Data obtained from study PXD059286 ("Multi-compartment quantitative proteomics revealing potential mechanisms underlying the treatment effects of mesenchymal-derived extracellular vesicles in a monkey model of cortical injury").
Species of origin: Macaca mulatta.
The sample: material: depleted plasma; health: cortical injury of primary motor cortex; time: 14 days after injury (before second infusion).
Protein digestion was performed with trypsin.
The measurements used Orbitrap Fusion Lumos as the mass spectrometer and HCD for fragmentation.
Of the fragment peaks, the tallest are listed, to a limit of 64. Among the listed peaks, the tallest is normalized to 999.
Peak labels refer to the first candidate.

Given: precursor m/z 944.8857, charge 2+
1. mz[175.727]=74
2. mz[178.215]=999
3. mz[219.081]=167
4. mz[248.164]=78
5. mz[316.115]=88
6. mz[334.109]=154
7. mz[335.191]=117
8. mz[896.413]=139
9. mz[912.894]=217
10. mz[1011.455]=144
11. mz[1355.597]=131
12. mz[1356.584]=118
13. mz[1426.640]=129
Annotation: 248.164 [y2], 335.191 [y3], 896.413 [y8], 1011.455 [y9], 1355.597 [y13], 1426.640 [y14], 219.081 [b2], 334.109 [b3], 912.894 [precursor-CH4SO++], 316.115 [internal ADE]
Candidate peptides:
#1 M[Oxidation]ADEAGSEADHEGTHSTK | probable, 90%
Mass error: +1.5 ppm | Bond coverage: 8 of 17 | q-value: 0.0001 | Order taken from the database: M1-A2, G6-A9, H11-H15, T17-K18